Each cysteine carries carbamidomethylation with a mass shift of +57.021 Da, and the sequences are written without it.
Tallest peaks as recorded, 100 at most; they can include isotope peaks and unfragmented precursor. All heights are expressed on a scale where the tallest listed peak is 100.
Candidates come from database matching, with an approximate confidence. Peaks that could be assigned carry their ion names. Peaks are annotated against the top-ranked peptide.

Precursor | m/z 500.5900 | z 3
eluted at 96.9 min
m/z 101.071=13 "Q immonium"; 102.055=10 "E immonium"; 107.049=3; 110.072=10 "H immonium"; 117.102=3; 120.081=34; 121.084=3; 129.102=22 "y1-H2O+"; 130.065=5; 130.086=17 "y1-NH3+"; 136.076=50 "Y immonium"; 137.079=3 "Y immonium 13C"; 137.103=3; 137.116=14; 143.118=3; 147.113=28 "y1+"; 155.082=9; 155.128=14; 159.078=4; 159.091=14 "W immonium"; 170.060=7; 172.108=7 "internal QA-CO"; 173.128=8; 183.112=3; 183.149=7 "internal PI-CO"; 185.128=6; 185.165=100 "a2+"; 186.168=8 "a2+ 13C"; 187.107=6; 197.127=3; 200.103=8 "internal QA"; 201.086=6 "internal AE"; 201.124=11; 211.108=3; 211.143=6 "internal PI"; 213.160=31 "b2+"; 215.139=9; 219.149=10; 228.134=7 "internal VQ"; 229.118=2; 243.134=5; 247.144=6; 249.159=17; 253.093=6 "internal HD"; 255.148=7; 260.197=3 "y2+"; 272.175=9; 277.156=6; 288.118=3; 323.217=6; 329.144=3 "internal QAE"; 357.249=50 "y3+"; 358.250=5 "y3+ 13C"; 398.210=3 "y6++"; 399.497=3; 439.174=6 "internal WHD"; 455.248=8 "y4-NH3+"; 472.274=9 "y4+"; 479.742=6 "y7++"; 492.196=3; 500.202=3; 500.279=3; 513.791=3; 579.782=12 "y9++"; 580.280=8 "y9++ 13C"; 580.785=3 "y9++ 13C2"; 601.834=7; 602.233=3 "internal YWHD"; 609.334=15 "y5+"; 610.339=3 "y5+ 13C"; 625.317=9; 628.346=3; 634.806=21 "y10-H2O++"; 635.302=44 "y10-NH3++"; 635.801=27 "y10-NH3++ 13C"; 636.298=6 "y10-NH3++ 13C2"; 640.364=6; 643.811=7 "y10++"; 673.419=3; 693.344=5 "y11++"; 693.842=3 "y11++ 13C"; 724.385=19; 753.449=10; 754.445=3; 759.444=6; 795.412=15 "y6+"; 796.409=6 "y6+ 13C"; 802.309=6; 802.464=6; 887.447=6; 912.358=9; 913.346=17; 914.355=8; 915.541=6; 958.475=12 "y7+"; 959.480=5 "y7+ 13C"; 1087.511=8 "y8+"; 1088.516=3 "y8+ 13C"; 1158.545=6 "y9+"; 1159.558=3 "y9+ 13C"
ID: LVQAEYWHDPIK with an M+1 precursor - more likely than not; LVQ[+0.9840]AEYWHDPIK - less likely
A deamidated peptide is hard to tell from a heavier isotope of the unmodified one.
Taxon: Homo sapiens; Neutral mass: 1498.748 Da (M+1 peak)

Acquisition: Derived from Homo sapiens. Cleaved with trypsin. Ions fragmented via HCD.